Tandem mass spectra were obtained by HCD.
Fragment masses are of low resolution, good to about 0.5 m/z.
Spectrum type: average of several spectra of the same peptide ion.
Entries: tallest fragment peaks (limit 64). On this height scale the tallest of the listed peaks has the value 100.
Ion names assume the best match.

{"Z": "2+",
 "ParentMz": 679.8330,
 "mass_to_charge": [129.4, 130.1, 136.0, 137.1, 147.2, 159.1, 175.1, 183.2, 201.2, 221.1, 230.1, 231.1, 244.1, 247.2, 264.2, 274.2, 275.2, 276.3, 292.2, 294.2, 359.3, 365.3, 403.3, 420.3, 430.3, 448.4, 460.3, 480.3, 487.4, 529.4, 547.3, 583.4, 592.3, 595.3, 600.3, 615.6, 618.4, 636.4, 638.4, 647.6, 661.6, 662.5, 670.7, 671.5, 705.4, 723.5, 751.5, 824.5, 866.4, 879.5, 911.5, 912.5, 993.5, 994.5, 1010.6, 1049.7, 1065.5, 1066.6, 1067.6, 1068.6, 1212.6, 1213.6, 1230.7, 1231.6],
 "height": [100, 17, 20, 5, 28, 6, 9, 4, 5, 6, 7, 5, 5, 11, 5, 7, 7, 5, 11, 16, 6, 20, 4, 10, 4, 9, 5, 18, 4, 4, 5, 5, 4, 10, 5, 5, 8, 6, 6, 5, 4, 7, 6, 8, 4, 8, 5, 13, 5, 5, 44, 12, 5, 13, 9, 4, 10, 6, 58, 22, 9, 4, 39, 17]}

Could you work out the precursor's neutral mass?
Taking the proton mass 1.00728 off the m/z and then multiplying by 2 gives 1357.651 Da.

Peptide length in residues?
A total of 12 residues.

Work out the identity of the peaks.
147.2 (y1), 294.2 (y2), 365.3 (y3), 480.3 (y4), 595.3 (y5), 723.5 (y6), 824.5 (y7), 911.5 (y8), 1010.6 (y9), 1067.6 (y10), 1230.7 (y11), 292.2 (b2), 448.4 (b4), 636.4 (b6), 879.5 (b8), 994.5 (b9), 1065.5 (b10), 1212.6 (b11), 130.1 (y1-NH3), 705.4 (y6-H2O), 993.5 (y9-NH3), 1049.7 (y10-H2O), 274.2 (b2-H2O), 430.3 (b4-H2O), 618.4 (b6-H2O), 264.2 (a2), 420.3 (a4), 136.0 (imm Y), 912.5 (y8 isotope), 1066.6 (b10 isotope), 1068.6 (y10 isotope), 1231.6 (y11 isotope)

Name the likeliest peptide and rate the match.
KYGVSTQDDAFK, near certain, 99%

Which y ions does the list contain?
y1, y2, y3, y4, y5, y6, y7, y8, y9, y10 and y11.

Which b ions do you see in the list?
b2, b4, b6, b8, b9, b10 and b11.

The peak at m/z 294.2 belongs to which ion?
The peak at m/z 294.2 comes from y2, that is, the last 2 residues (FK), charge 1+.